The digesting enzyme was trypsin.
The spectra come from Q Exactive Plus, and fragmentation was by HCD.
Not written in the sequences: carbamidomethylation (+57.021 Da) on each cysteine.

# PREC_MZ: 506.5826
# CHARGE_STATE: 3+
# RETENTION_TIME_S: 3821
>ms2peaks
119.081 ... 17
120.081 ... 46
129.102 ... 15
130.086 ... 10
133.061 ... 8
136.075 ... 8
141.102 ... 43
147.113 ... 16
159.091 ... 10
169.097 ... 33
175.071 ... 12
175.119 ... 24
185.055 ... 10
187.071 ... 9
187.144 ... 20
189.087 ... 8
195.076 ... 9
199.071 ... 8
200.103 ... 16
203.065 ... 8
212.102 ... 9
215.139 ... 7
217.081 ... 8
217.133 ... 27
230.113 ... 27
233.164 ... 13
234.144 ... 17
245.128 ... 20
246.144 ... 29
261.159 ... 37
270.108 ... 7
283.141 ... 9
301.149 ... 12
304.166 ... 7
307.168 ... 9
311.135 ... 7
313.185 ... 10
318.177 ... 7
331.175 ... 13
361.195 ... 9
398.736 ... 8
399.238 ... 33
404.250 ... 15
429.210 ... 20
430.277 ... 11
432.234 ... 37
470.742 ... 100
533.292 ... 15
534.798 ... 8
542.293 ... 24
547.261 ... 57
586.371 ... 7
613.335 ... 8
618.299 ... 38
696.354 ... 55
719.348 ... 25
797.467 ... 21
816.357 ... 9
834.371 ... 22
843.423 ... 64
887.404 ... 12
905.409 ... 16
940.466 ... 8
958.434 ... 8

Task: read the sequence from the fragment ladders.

The precursor sits at m/z 506.5826 with charge 3+, so the neutral mass is 1516.726 Da.

y-ion ladder, read starting at the C-terminus, from H2O plus a proton (19.018):
y1 175.119: +156.101 = R
y2 361.195: +186.076 = W
y3 432.234: +71.039 = A
y4 547.261: +115.027 = D
y5 618.299: +71.038 = A
y6 719.348: +101.049 = T
y7 834.371: +115.023 = D
y8 905.409: +71.038 = A
Delta mass, final y ion to intact peptide (MH+): 612.32 = a gap, not read here

Starting from a proton (1.007), the b series reads from the N-terminus:
b2 230.113: +229.106 = a gap that may be Q + T (this step gives no order)
b3 301.149: +71.036 = A
b4 429.210: +128.061 = Q
b5 542.293: +113.083 = L/I
b6 613.335: +71.042 = A

Sequence with mass gaps: [229.106]AQLAADTADAWR. L = Leu or Ile.

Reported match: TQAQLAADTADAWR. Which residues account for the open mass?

229.106 Da is TQ, whose residues add up to 229.106.
Peptide mass: 1516.727 Da (calculated).

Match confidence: 99%
Fragment assignments:
175.119,y1
361.195,y2
432.234,y3
547.261,y4
618.299,y5
719.348,y6
834.371,y7
905.409,y8
230.113,b2
301.149,b3
429.210,b4
542.293,b5
613.335,b6
816.357,y7-H2O
887.404,y8-H2O
958.434,y9-H2O
212.102,b2-H2O
283.141,b3-H2O
313.185,int(AQL)
159.091,imm. W